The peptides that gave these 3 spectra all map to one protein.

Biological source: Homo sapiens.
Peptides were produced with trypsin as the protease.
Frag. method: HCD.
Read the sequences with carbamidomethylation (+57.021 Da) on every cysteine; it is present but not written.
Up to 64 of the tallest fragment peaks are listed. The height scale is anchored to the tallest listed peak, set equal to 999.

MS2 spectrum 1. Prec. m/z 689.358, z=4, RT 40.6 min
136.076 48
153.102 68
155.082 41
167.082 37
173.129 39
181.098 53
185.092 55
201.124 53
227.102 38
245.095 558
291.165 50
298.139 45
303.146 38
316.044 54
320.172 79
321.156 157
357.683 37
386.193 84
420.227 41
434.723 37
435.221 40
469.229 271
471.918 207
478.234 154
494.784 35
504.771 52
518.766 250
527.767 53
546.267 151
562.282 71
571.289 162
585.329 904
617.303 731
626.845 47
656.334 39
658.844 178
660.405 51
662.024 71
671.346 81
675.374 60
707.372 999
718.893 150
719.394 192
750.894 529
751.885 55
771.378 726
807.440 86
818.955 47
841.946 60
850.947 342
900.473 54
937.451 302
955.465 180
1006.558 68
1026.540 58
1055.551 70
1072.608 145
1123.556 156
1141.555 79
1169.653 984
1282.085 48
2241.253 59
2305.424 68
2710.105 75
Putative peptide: YRPEAPGPSVSLSPM[Oxidation]PPSEVKLQSGK
Posterior probability: 99%
Annotation:
imm(Y) 136.076
internal-PG 155.082
internal-PS-18 167.082
internal-SL-28 173.129
internal-PS 185.092
internal-SL 201.124
internal-PE 227.102
internal-PM[Oxidation] 245.095
y3 291.165
internal-PEA 298.139
b2-17 303.146
b2 320.172
b6^2 357.683
b7^2 386.193
b8^2 434.723
b8^2 isotope 435.221
b9-18^2 469.229
y13^3 471.918
b9^2 478.234
b10-18^2 518.766
b10^2 527.767
b4 546.267
b11-18^2 562.282
b11^2 571.289
y11^2 585.329
b5 617.303
y12-64^2 626.845
y12^2 658.844
y6 660.405
y19^3 662.024
b13^2 671.346
y13-64^2 675.374
y13^2 707.372
y14-64^2 718.893
y14-64^2 isotope 719.394
y14^2 750.894
b7 771.378
y15^2 807.440
y16-18^2 841.946
y16^2 850.947
y17^2 900.473
b9-18 937.451
b9 955.465
y10 1072.608
b11-18 1123.556
b11 1141.555
y11 1169.653

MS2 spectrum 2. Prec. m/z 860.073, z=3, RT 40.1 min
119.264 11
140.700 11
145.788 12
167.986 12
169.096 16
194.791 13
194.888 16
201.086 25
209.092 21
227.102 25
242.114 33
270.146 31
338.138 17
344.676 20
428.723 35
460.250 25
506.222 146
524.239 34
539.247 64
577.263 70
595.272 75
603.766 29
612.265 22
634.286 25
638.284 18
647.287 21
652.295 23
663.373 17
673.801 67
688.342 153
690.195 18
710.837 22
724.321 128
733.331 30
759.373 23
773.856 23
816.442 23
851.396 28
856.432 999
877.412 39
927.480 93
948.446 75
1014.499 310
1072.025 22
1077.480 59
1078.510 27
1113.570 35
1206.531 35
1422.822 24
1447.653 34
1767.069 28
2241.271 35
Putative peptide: EPEPAAGPQAEESATVSAPAPMSPTR
Posterior probability: 99%
Annotation:
internal-PA 169.096
internal-AE 201.086
b2-18 209.092
b2 227.102
b3-18 338.138
y6^2 344.676
y8^2 428.723
y4 460.250
b5-18 506.222
b5 524.239
b6-18 577.263
b6 595.272
b7-18 634.286
b7 652.295
y6 688.342
y7 759.373
y17^2 851.396
y8 856.432
b9 877.412
y9 927.480
b10 948.446
y10 1014.499
b11 1077.480
y11 1113.570
b12 1206.531
b15-18 1447.653

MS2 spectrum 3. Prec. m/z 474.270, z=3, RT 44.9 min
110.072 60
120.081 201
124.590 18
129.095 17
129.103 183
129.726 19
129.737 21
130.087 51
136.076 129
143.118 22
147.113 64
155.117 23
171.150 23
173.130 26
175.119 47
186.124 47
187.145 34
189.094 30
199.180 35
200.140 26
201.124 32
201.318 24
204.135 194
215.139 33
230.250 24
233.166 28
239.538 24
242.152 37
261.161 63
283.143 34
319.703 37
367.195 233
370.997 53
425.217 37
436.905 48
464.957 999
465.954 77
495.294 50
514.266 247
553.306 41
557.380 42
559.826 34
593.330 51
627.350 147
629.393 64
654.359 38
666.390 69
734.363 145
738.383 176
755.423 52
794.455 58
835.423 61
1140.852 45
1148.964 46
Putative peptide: KHLSSLQLFYGK
Posterior probability: 99%
Annotation:
imm(H) 110.072
imm(F) 120.081
y1-18 129.103
y1-17 130.087
imm(Y) 136.076
y1 147.113
y2-18 186.124
y2 204.135
y3 367.195
internal-HLSS 425.217
y4 514.266
b5 553.306
y5 627.350
b6 666.390
y6-17 738.383
y6 755.423
b7 794.455

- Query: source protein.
  Sodium channel modifier 1 (SCNM1, Q9BWG6).

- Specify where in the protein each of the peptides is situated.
  KHLSSLQLFYGK (67-78), YRPEAPGPSVSLSPMPPSEVKLQSGK (132-157), EPEPAAGPQAEESATVSAPAPMSPTR (161-186).

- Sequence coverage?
  Sequence coverage is 28% (64 of 230 residues).